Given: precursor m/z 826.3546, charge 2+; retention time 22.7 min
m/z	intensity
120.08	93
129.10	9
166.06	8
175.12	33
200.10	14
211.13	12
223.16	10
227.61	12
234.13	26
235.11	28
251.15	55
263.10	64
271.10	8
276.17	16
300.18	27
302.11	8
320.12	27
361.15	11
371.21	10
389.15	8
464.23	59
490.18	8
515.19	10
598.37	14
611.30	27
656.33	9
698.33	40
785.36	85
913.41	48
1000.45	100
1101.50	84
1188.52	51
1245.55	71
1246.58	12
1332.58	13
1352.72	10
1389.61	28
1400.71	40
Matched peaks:
y1 +R	175.12
y2 +T	276.17
y4 +GM	464.23
y5 +F	611.30
y6 +S	698.33
y7 +S	785.36
y8 +Q	913.41
y9 +S	1000.45
y10 +T	1101.50
y11 +S	1188.52
y12 +G	1245.55
y13 +S	1332.58
y14 +G	1389.61
b2 +FD	263.10
b3 +G	320.12
b3-H2O	302.11
b4-H2O	389.15
a2	235.11
imm F	120.08
Call: FDGSGSTSQSSFGMTR
ID confidence: 0.99
PTMs: none
Elemental formula: C67H102N20O27S
Precursor mass error: +0.2 ppm
Backbone bonds with an ion: 13 of 15
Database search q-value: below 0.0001
Source protein: Uncharacterized protein (MXAN_1365, Q1DCK1)

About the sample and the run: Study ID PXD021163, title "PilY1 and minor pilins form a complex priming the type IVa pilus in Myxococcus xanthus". Sample organism: Myxococcus xanthus DK 1622. The sample: strain: DK1622 derivative. The enzyme used for digestion was trypsin. MS used: Q Exactive.